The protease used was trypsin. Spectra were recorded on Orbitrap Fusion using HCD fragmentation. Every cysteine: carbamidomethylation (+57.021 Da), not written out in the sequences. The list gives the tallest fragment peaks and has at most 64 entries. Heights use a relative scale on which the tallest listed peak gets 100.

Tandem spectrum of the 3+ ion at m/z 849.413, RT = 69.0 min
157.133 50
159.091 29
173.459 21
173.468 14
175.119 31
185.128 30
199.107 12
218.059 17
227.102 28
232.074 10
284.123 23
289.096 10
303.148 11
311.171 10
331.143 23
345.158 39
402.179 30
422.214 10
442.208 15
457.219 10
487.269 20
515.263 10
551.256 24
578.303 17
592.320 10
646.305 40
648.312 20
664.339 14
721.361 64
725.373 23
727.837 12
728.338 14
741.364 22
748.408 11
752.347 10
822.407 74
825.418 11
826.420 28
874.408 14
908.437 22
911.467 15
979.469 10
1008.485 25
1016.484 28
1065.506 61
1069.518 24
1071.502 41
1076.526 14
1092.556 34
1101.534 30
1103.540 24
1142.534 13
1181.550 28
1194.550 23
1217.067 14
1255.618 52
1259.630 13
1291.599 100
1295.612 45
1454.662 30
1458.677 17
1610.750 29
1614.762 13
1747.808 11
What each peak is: 157.13 [a2+] | 159.09 [W immonium] | 175.12 [y1+] | 185.13 [b2+] | 199.11 [internal PE-CO] | 218.06 [internal CG] | 227.10 [internal PE] | 232.07 [internal AC] | 284.12 [internal PEG] | 289.10 [internal ACG] | 331.14 [internal CGI] | 345.16 [b3+] | 402.18 [b4+] | 422.21 [internal GNIH] | 457.22 [internal HGVY] | 487.27 [a5+] | 515.26 [b5+] | 551.26 [y4+] | 646.31 [y11++] | 664.34 [y5+] | 721.36 [y6+] | 727.84 [y12++] | 728.34 [y12++ M+1] | 741.36 [b14++] | 822.41 [y7+] | 874.41 [y15++] | 1008.49 [y8+] | 1016.48 [y18++] | 1065.51 [y9+] | 1092.56 [b11+] | 1101.53 [y20++] | 1181.55 [y21++] | 1194.55 [y10+] | 1217.07 [y22++] | 1255.62 [b12+] | 1291.60 [y11+] | 1454.66 [y12+] | 1610.75 [y14+] | 1747.81 [y15+]
Possible peptides:
1) LACGIGNIHGVYPEGWTGLNFDR: 0.99
Modified residues: only the fixed ones
Matched intensity: 71%
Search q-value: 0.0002
Observed mass: 2545.217 Da